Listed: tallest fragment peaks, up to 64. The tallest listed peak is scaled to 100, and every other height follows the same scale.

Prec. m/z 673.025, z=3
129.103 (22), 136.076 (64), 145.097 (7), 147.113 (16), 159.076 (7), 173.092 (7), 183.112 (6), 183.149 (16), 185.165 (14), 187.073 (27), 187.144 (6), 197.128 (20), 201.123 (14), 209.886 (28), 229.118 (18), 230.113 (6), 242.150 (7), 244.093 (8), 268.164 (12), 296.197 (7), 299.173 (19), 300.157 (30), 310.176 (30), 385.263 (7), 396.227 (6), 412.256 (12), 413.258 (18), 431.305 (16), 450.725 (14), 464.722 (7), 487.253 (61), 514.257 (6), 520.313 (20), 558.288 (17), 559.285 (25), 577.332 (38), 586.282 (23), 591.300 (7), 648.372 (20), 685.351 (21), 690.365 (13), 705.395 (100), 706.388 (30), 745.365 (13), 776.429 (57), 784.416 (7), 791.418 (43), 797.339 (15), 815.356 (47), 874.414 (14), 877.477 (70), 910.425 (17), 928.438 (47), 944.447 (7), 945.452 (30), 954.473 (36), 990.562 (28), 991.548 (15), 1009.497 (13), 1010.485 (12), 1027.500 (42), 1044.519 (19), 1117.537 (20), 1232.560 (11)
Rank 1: ENVKDNDLVITAGAGPIYK
Chance of being right: 99%
Modified residues: none | Formula: C89H145N23O30 | Bonds covered: 13 of 18 | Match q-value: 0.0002 | Species: Clostridioides difficile | Observed mass: 2016.053 Da | Order not shown by the fragments: E1-N2, V3-D5, N6-D7, P16-I17
Assigned peaks:
129.103 22 y1-H2O
136.076 64 Imm-Y
145.097 7 int TA-CO
147.113 16 y1
159.076 7 n/a
173.092 7 int TA
183.112 6 n/a
183.149 16 n/a
185.165 14 n/a
187.073 27 n/a
187.144 6 n/a
197.128 20 n/a
201.123 14 int DL-CO
209.886 28 n/a
229.118 18 int DL
230.113 6 int TAG
242.150 7 n/a
244.093 8 b2
268.164 12 int GPI
296.197 7 n/a
299.173 19 n/a
300.157 30 n/a
310.176 30 y2
385.263 7 n/a
396.227 6 n/a
412.256 12 n/a
413.258 18 n/a
431.305 16 n/a
450.725 14 n/a
464.722 7 b8(2+)
487.253 61 n/a
514.257 6 b9(2+)
520.313 20 y4
558.288 17 n/a
559.285 25 n/a
577.332 38 y5
586.282 23 b5
591.300 7 n/a
648.372 20 y6
685.351 21 b13(2+)
690.365 13 n/a
705.395 100 y7
706.388 30 n/a
745.365 13 n/a
776.429 57 y8
784.416 7 n/a
791.418 43 n/a
797.339 15 b7-H2O
815.356 47 b7
874.414 14 n/a
877.477 70 y9
910.425 17 b8-H2O
928.438 47 b8
944.447 7 n/a
945.452 30 n/a
954.473 36 n/a
990.562 28 y10
991.548 15 n/a
1009.497 13 b9-H2O
1010.485 12 b9-NH3
1027.500 42 b9
1044.519 19 n/a
1117.537 20 n/a
1232.560 11 n/a
Probable second peptide in the scan: DAIVAEWAPNEK (2+), giving b2 187.073, b3 300.157, y4 487.253, y5 558.288, y8 944.447

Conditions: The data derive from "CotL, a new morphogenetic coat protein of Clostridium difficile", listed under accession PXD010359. Species sampled: Clostridioides difficile 630. Recorded for this sample: strain: 630; material: spores; extract: total spore proteins, urea 8 M. Digestion: trypsin. MS/MS on Q Exactive HF, fragmentation by HCD.